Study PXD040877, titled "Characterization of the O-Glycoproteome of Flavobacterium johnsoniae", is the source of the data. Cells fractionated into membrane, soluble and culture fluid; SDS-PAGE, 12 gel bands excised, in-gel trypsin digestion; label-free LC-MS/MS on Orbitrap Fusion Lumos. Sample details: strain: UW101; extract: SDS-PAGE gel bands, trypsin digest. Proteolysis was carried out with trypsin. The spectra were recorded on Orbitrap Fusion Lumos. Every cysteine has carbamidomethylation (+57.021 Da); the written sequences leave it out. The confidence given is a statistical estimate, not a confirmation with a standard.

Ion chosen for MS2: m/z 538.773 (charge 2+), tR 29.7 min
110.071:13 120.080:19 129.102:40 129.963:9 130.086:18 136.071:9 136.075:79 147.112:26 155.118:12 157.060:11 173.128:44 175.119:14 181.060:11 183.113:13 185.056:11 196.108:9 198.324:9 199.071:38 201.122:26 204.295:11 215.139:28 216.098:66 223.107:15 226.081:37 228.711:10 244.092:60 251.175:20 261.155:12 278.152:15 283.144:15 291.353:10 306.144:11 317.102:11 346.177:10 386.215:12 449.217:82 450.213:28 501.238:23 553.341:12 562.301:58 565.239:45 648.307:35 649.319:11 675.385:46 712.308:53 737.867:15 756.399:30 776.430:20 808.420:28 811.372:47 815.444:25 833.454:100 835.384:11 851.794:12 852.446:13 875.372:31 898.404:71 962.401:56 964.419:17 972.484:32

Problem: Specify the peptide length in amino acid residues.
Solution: A total of 10 residues.

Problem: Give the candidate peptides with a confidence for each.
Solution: NEGTLIGNMK
Certainty: 99%

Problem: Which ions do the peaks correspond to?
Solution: 833.45 is y8, 449.22 is y4, 216.10 is a2, 244.09 is b2, 562.30 is y5, 675.39 is y6, 129.10 is y1-H2O, 226.08 is b2-H2O, 147.11 is y1, 815.44 is y8-H2O, 776.43 is y7, 130.09 is y1-NH3, 278.15 is y2

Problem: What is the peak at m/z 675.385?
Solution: Ion y6 is the peak at m/z 675.385: the last 6 residues (LIGNMK), charge 1+.

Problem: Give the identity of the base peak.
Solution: That's y8 at m/z 833.454, in other words the last 8 residues (GTLIGNMK), charge 1+.

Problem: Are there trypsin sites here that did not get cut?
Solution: No, none.